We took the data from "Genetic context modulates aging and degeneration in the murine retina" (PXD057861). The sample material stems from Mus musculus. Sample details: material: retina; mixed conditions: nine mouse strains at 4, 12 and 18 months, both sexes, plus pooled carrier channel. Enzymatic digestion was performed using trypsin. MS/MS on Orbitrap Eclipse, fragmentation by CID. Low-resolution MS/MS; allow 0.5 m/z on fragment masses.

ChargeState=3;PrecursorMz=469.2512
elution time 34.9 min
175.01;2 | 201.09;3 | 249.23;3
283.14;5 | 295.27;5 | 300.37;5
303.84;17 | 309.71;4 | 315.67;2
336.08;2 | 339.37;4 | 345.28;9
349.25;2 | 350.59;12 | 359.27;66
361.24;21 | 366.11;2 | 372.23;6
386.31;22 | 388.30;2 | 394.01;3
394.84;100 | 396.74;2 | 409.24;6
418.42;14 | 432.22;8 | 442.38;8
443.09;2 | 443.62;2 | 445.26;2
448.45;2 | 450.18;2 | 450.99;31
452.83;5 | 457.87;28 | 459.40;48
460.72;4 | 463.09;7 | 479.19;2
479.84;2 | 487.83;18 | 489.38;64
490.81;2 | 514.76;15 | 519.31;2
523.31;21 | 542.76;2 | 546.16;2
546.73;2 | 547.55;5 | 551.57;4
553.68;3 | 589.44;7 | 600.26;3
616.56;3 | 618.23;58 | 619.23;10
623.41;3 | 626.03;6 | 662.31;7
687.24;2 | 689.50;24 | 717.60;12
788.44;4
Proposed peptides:
1. [TMTpro]-IGNQAEGAGER	very high, 99%
PTMs: a TMTpro tag on the N-terminus | Chemical formula: C51[13C]7H97N17[15N]2O21 | Calculated monoisotopic mass: 1404.7282 Da | Mass error: +2.5 ppm | Cleavages seen: 8 of 10 | Protein match: Poly(rC)-binding protein 4 (Pcbp4, P57724) | Position in protein: 277-287 | Taxon: Mus musculus | Neutral mass: 1404.732 Da
Assigned peaks: y6++ at 309.71 | y7++ at 345.28 | b4++ at 359.27 | y3 at 361.24 | b5++ at 394.84 | y8++ at 409.24 | b1 at 418.42 | y4 at 432.22 | b6++ at 459.40 | b7++ at 487.83 | y5 at 489.38 | b8++ at 523.31 | b3 at 589.44 | b10++ at 616.56 | y6 at 618.23 | y6 isotope at 619.23 | y7 or a4 at 689.50 | b4 at 717.60 | b5 at 788.44